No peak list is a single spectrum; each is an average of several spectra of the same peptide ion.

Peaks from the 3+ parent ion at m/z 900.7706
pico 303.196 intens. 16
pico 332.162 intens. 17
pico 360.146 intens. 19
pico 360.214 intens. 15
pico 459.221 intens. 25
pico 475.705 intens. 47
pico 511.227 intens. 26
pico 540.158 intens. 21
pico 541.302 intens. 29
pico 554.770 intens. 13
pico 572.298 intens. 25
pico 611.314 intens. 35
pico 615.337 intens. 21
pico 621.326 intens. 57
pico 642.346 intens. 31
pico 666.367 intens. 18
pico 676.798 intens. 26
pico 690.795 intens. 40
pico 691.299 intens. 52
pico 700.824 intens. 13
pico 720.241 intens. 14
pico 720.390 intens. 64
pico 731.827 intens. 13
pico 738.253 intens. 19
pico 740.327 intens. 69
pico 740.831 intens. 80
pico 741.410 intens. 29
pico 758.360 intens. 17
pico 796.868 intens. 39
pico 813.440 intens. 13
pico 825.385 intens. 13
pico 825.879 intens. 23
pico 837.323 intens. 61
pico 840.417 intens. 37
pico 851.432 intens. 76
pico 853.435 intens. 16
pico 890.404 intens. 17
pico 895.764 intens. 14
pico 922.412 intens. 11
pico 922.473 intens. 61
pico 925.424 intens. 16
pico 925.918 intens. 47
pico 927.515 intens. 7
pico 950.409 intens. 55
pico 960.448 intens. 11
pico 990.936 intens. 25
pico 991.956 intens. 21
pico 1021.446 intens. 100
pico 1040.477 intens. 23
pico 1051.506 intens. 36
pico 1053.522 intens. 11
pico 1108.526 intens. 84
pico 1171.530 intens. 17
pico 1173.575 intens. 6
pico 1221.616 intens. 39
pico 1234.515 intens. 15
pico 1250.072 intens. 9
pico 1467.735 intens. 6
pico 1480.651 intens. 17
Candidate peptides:
- HDDGDPTVLAPDFVIGEAMVNFGVGK, 99%
Chemical formula: C120H182N30O39S; Bonds covered: 16 of 25; Order taken from the database: H1-D5, P6-T7, P11-D12, N21-F22, V24-K26
Peaks accounted for: y3 at 303.196, internal-PDF at 360.146, y4 at 360.214, internal-PDFV at 459.221, b9^2 at 475.705, b10^2 at 511.227, b5 at 540.158, y11^2 at 554.770, internal-PDFVI at 572.298, y12^2 at 611.314, y6 at 621.326, b13^2 at 690.795, b13^2+i at 691.299, b7-H2O at 720.241, y7 at 720.390, b7 at 738.253, b14^2 at 740.327, b14^2+i at 740.831, b15^2 at 796.868, b16^2 at 825.385, b16^2+i at 825.879, b8 at 837.323, y16^2 at 840.417, y8 at 851.432, a9 at 922.412, y9 at 922.473, b18^2 at 925.424, b9 at 950.409, b19^2 at 990.936, b10 at 1021.446, b20^2 at 1040.477, y10 at 1051.506, y11 at 1108.526, y12 at 1221.616, y14 at 1467.735

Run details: The sample material stems from Zea mays. Which fragmentation method? CID.